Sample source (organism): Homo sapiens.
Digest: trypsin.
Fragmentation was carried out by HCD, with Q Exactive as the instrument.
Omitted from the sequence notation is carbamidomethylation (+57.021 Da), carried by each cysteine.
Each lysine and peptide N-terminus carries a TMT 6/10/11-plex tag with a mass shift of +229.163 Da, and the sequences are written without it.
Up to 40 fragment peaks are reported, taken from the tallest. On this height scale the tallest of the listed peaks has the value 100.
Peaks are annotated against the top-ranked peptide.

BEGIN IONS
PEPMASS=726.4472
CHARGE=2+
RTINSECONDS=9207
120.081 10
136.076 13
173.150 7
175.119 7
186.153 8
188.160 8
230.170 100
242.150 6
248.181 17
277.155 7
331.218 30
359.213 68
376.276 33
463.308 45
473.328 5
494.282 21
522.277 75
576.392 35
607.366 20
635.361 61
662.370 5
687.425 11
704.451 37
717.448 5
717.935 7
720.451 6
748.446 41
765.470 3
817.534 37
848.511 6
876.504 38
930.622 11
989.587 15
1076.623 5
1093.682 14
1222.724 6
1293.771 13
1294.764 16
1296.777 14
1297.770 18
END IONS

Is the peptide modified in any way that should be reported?
Nope.

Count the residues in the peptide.
Its length is 8 residues.

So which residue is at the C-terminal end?
Residue: lysine (K).

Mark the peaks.
m/z 376.276: y1 +K
m/z 463.308: y2 +S
m/z 576.392: y3 +L
m/z 704.451: y4 +Q
m/z 817.534: y5 +I
m/z 930.622: y6 +I
m/z 1093.682: y7 +Y
m/z 359.213: b1 +E
m/z 522.277: b2 +Y
m/z 635.361: b3 +I
m/z 748.446: b4 +I
m/z 876.504: b5 +Q
m/z 989.587: b6 +L
m/z 1076.623: b7 +S
m/z 687.425: y4-NH3
m/z 331.218: a1
m/z 494.282: a2
m/z 607.366: a3
m/z 720.451: a4
m/z 848.511: a5
m/z 717.448: prec-H2O++
m/z 717.935: prec-NH3++
m/z 242.150: internal IQ
m/z 277.155: internal YI
m/z 136.076: immonium Y
m/z 230.170: cleaved tag

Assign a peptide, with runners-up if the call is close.
EYIIQLSK
Certainty: almost certain, 99%
Not ruled out: none